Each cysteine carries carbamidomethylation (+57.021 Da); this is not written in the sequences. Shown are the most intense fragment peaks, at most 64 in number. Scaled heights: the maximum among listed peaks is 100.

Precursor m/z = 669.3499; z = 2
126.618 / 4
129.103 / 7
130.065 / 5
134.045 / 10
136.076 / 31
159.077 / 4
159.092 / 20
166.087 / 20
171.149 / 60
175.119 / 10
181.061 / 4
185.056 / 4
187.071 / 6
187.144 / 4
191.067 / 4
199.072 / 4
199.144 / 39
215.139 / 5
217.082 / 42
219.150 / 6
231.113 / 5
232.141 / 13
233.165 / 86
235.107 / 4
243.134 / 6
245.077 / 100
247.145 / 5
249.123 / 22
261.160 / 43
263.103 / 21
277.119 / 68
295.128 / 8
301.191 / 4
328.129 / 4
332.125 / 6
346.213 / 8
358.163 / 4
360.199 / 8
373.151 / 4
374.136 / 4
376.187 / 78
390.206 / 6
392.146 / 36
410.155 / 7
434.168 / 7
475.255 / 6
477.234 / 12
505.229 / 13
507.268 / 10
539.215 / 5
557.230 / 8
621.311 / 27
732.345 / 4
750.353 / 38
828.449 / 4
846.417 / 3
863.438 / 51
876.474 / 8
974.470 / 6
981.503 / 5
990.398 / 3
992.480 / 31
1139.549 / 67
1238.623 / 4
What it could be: {"VVFELENFQGR": 0.99}
Modified residues: none; Chemical formula: C61H92N16O18; Monoisotopic mass: 1336.6776 Da; Matched intensity: 41%; Backbone bonds with an ion: 10 of 10; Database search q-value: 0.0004; From protein: Beta-crystallin B1 (CRYBB1, P53674); Protein's organism: Homo sapiens; Neutral mass: 1336.685 Da; Termini: one end was not made by the enzyme; Residues whose order the peaks leave open: none
Annotation:
175.119: y1
232.141: y2
360.199: y3
507.268: y4
621.311: y5
750.353: y6
863.438: y7
992.480: y8
1139.549: y9
1238.623: y10
199.144: b2
346.213: b3
475.255: b4
732.345: y6-18
846.417: y7-17
974.470: y8-18
171.149: a2
376.187: int(VFE)
390.206: int(FEL)

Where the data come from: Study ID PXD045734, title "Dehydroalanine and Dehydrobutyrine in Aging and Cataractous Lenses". Biological source: Homo sapiens. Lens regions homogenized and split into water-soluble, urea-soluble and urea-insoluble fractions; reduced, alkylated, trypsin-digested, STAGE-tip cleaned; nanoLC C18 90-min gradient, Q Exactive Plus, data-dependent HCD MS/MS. The sample: material: lens fiber cells; extract: urea-insoluble fraction; lens region: outer nucleus. Peptides were produced with trypsin as the protease. Dissociation method: HCD.